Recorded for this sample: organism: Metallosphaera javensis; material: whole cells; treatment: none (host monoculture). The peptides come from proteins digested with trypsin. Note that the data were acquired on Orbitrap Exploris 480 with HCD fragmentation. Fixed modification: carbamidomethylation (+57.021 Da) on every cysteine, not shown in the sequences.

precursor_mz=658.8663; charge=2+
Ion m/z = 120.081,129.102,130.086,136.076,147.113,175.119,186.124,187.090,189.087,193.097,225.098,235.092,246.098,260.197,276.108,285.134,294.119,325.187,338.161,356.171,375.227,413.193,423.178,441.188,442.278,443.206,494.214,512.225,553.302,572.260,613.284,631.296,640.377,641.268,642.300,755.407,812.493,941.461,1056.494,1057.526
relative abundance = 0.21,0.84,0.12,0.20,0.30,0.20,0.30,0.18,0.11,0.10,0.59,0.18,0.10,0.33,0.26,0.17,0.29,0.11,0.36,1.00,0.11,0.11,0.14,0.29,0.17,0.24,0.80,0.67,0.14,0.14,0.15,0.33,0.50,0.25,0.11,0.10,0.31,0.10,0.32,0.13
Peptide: TSMGKPVQIN(+0.98)LK
Confidence in the match: 0.75
Also possible: TSMGKPVQ(+0.98)INLK (0.05); none of these (0.20)
The doubt is over which residue is modified.
Interpreted peaks, assuming the first:
y1-H2O 129.102
y1-NH3 130.086
y1 147.113
b2 189.087
y2 260.197
y3 375.227
y7 812.493
b10 1057.526